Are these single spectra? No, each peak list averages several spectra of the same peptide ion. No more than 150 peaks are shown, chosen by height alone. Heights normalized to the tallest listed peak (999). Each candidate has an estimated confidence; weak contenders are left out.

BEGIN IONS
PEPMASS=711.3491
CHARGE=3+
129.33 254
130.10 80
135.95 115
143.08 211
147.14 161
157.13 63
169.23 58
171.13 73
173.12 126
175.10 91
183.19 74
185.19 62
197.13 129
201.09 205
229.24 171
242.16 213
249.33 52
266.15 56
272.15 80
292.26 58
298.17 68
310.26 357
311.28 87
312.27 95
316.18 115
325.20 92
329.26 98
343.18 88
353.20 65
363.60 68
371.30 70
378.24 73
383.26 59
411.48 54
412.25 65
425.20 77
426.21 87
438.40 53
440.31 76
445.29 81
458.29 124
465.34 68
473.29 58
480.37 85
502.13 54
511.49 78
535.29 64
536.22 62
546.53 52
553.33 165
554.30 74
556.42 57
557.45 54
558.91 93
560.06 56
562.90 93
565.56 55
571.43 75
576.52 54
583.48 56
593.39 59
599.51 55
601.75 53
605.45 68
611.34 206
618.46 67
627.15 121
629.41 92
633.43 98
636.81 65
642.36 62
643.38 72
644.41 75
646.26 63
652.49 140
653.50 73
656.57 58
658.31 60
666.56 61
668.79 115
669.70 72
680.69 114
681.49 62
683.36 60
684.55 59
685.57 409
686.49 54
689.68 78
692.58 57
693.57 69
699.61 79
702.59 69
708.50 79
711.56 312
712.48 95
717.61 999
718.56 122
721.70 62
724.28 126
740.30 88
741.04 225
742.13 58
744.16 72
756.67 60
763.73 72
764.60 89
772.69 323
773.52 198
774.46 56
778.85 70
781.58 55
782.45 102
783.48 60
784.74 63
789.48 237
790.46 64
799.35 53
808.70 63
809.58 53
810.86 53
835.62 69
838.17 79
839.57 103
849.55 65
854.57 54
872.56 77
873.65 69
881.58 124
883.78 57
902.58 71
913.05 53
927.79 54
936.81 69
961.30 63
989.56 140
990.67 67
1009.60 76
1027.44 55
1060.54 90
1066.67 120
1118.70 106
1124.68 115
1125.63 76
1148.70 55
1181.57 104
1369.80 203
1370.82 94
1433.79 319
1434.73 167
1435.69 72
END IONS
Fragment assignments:
mz,ion
717.61,y12++
310.26,y2
772.69,y13-H2O++
1433.79,y12
789.48,y6
741.04,b14++
242.16,b3
143.08,b2
1434.73,y12 13C
553.33,y4
147.14,y1
652.49,y5
989.56,y8
881.58,y15++
458.29,b5
668.79,y11++
1118.70,y9
633.43,y10++
571.43,b6
554.30,y4 13C
653.50,y5 13C
902.58,y7
371.30,b4
990.67,y8 13C
849.55,b9-H2O
353.20,b4-H2O
535.29,y4-H2O
292.26,y2-H2O
854.57,b16++
Candidate sequences:
  AAVESLQPAM(+15.99)ESLHVQDYK: 0.99
Chemical formula: C92H146N24O32S

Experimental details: The sample under study is from Zea mays. Method used for fragmentation: HCD. The fragment scans are low resolution (about ±0.5 m/z).